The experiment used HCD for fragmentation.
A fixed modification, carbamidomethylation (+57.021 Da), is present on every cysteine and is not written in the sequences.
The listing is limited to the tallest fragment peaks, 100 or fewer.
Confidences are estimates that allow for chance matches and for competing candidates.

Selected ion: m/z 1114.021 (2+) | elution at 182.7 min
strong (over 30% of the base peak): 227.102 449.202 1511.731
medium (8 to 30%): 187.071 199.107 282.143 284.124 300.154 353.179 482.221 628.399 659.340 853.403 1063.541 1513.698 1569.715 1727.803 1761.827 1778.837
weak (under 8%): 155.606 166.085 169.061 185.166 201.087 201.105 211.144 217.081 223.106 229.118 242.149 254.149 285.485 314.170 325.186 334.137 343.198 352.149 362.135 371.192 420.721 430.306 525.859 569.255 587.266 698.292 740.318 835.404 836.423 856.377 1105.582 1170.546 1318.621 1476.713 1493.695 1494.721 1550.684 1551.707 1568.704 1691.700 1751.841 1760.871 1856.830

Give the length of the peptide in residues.
20 residues in total.

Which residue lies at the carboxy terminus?
The residue is phenylalanine (F).

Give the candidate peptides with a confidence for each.
EGLAESEPMICHTLPLPEGF
Conf.: 99%

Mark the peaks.
166.085 (y1) | 169.061 (b2-H2O) | 187.071 (b2) | 199.107 (EP-CO internal) | 201.087 (AE internal) | 211.144 (LP internal) | 217.081 (ES internal) | 223.106 (y2) | 227.102 (EP internal) | 242.149 (GLA internal) | 282.143 (b3-H2O) | 284.124 (PEG internal) | 300.154 (b3) | 314.170 (LAE internal) | 334.137 (y3-H2O) | 343.198 (a4) | 352.149 (y3) | 353.179 (b4-H2O) | 371.192 (b4) | 449.202 (y4) | 482.221 (b5-H2O) | 569.255 (b6-H2O) | 587.266 (b6) | 659.340 (y6) | 698.292 (b7-H2O) | 740.318 (PMICHT internal) | 1170.546 (y10) | 1511.731 (y13) | 1550.684 (b14-H2O) | 1568.704 (b14) | 1727.803 (y15) | 1778.837 (b16) | 1856.830 (y16)

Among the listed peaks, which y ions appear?
y1, y2, y3, y4, y6, y10, y13, y15 and y16.

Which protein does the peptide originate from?
Transcriptional repressor CTCF (CTCF, P49711), residues 145 to 164.

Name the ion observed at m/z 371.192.
The ion b4 accounts for m/z 371.192: the first 4 residues (EGLA), charge 1+.